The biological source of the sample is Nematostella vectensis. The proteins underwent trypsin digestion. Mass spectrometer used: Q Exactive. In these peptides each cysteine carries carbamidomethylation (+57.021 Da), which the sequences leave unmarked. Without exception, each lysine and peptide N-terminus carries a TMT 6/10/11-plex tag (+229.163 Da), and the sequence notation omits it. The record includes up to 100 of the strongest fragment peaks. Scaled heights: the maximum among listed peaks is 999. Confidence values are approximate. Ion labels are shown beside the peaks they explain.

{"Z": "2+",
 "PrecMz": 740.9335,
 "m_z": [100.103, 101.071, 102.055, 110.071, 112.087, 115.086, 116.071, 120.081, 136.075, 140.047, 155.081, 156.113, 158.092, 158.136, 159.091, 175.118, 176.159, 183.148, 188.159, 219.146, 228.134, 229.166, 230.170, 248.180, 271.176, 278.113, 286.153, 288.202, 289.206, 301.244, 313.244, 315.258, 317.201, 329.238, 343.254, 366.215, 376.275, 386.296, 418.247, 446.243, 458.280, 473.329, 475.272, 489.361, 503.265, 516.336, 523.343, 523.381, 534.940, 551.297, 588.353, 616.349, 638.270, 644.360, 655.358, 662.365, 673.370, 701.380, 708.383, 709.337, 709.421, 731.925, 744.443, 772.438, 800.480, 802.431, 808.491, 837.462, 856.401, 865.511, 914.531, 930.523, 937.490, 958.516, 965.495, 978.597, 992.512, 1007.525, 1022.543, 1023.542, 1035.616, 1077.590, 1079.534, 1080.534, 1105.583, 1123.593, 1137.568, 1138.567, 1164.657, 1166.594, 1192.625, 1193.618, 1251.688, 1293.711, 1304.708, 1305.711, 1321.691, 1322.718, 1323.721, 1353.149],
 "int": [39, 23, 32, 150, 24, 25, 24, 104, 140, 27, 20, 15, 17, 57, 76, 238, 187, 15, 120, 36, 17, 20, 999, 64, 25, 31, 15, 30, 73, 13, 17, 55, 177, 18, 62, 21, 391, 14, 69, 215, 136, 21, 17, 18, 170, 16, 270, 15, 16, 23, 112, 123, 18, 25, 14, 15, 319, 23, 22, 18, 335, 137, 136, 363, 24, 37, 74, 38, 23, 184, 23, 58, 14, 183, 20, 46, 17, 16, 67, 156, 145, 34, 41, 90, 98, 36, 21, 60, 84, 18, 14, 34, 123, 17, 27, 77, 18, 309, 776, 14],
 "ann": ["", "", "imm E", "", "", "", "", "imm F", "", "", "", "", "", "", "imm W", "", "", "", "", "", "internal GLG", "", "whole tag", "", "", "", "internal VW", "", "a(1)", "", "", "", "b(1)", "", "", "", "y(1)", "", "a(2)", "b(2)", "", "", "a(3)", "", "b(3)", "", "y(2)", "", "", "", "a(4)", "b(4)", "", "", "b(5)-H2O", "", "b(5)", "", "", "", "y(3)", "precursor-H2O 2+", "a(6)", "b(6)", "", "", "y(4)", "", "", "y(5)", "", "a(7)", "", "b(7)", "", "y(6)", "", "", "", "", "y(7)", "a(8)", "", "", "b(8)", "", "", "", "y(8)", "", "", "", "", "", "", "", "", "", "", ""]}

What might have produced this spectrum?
{"SEGLGVWFK": "very strong, 99%"}

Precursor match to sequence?
From the calculated m/z, 740.9318, an error of +2.2 ppm follows.

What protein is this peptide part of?
SH3 domain-containing protein (NEMVEDRAFT_v1g237996, A7RG30), residues 450 to 458.

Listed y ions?
y1, y2, y3, y4, y5, y6, y7 and y8.

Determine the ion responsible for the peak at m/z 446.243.
You are looking at b(2) at m/z 446.243, which corresponds to the first 2 residues (SE), charge 1+.